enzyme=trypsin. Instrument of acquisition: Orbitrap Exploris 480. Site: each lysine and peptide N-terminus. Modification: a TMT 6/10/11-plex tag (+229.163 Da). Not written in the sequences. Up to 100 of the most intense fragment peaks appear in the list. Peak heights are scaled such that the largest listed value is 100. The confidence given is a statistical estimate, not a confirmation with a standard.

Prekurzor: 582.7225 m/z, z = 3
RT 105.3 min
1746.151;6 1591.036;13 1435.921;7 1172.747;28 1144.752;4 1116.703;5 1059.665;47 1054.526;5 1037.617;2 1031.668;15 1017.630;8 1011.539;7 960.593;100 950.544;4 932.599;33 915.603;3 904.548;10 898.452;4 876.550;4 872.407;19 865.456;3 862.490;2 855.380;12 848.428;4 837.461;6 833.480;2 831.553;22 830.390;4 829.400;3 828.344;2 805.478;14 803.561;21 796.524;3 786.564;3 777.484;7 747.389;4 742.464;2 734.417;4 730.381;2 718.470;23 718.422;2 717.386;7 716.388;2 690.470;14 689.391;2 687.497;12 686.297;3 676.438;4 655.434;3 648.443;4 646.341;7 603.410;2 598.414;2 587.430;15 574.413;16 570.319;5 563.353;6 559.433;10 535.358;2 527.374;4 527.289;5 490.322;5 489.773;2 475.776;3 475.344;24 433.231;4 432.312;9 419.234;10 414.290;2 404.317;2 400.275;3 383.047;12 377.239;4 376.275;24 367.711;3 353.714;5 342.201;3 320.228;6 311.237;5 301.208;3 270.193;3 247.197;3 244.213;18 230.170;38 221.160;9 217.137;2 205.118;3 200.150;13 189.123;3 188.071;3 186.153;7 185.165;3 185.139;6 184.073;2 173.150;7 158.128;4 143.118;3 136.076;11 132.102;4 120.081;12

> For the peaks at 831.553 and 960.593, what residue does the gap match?
They sit 129.040 apart, and that matches glutamate (E) (residue mass 129.043).

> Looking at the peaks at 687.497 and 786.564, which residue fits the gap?
The two peaks differ by 99.067; this matches valine (V), residue mass 99.068.

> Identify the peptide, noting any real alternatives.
{"KMLEVLVVK": 0.99}

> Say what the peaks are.
whole tag at 230.170 | internal LEV at 342.201 | y_1 at 376.275 | y_2 at 475.344 | a_1 at 559.433 | y_3 at 574.413 | b_1 at 587.430 | y_4 at 687.497 | a_2 at 690.470 | b_2 at 718.470 | y_5 at 786.564 | a_3 at 803.561 | b_3 at 831.553 | y_6 at 915.603 | a_4 at 932.599 | b_4 at 960.593 | a_5 at 1031.668 | b_5 at 1059.665 | a_6 at 1144.752 | b_6 at 1172.747 | precursor at 1746.151

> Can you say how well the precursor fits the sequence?
The m/z should be 582.7225 in theory, so the error is 0.0 ppm.

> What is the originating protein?
Transient receptor potential cation channel subfamily M member 2 (TRPM2, O94759), residues 1370 to 1378.

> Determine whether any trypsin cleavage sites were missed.
1 altogether: after K1.

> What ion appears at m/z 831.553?
Identity of m/z 831.553: b_3 - the first 3 residues (KML), charge 1+.